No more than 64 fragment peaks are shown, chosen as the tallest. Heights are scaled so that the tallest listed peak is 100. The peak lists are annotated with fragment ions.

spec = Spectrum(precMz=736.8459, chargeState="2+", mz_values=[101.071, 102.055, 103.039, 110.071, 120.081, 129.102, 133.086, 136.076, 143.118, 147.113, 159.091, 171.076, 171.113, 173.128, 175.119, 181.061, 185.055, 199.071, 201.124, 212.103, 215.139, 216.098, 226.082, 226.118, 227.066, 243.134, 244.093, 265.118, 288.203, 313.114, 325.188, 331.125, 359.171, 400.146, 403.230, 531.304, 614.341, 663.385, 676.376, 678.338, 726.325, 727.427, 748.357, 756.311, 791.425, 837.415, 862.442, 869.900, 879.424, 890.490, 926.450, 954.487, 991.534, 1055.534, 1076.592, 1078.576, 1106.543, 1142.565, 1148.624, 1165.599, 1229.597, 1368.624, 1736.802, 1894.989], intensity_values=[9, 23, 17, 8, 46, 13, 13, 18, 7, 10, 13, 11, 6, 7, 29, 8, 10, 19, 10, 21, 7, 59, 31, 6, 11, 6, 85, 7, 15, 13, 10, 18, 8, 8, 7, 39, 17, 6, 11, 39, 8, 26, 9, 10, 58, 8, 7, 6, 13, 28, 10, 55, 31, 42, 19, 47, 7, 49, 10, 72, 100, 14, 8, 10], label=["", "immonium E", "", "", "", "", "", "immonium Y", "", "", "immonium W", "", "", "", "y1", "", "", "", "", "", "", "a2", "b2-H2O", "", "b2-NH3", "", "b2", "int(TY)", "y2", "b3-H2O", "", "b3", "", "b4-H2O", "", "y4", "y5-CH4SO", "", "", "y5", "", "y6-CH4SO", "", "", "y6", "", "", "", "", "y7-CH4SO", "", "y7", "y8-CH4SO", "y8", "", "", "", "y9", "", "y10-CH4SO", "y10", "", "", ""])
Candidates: {"NESSTYLM(ox)GWLR": "99%"}
Molecular formula: C64H97N17O21S | Theoretical neutral mass: 1471.6766 Da | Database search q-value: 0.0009 | Precursor neutral mass: 1471.677 Da

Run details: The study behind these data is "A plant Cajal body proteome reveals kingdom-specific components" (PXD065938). The sample was sourced from Nicotiana benthamiana. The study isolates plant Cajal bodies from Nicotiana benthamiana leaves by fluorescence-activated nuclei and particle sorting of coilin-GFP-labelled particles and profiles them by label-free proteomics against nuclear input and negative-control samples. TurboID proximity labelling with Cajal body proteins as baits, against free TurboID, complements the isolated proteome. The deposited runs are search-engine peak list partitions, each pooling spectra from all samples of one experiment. The sample: material: leaf nuclear fractions and isolated Cajal bodies; extract: fluorescence-activated sorted nuclei and particles, crosslink reversed; method: label-free, Orbitrap Exploris 480, top20 HCD; pooled peak list. Digestion: trypsin. Fragment m/z values are singly charged equivalents where a charge could be assigned, and as recorded otherwise.